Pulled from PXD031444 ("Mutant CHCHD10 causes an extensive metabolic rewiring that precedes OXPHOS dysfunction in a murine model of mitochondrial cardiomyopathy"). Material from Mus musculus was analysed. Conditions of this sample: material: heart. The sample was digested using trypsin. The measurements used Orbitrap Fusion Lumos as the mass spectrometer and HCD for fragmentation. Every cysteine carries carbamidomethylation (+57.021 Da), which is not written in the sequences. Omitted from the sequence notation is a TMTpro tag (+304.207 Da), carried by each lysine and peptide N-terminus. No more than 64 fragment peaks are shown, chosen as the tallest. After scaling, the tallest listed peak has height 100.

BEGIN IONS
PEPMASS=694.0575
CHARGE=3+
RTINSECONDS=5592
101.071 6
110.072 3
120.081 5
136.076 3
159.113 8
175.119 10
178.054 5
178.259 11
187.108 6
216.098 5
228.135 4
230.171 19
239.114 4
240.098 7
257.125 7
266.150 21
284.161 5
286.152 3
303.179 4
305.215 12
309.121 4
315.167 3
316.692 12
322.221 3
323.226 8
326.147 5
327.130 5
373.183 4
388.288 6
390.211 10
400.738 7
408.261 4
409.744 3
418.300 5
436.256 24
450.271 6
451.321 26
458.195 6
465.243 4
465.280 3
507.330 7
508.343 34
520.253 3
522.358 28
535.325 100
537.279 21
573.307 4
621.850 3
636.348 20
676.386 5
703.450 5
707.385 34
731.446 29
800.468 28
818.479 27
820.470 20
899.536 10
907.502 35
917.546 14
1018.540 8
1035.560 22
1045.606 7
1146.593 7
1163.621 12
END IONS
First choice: MVPVSVQQSLAVFSQR (prob. 99%)
Mods: only the fixed ones
Theoretical neutral mass: 2079.1471 Da
Mass error: +1.7 ppm
Explained intensity: 71%
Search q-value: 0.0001
Protein: Programmed cell death 6-interacting protein (Pdcd6ip, Q9WU78)
Protein's organism: Mus musculus
Observed mass: 2079.151 Da
Identified fragments: y1 +R 175.12; y2 +Q 303.18; y3 +S 390.21; y4 +F 537.28; y5 +V 636.35; y6 +A 707.39; y7 +L 820.47; y8 +S 907.50; y9 +Q 1035.56; y10 +Q 1163.62; b1 +M 436.26; b2 +V 535.33; b4 +PV 731.45; b5 +S 818.48; b6 +V 917.55; b7 +Q 1045.61; y2-NH3 286.15; y3-NH3 373.18; y4-NH3 520.25; y9-NH3 1018.54; y10-NH3 1146.59; y10-H2O²⁺ 573.31; b5-H2O 800.47; b6-H2O 899.54; a1 408.26; a2 507.33; a4 703.45; int. VS-CO 159.11; int. VS 187.11; int. QS 216.10; int. VQ 228.14; int. QQ 257.13; int. PVS-H2O 266.15; int. PVS 284.16; int. SVQ 315.17; Q immonium 101.07; F immonium 120.08; whole tag 305.22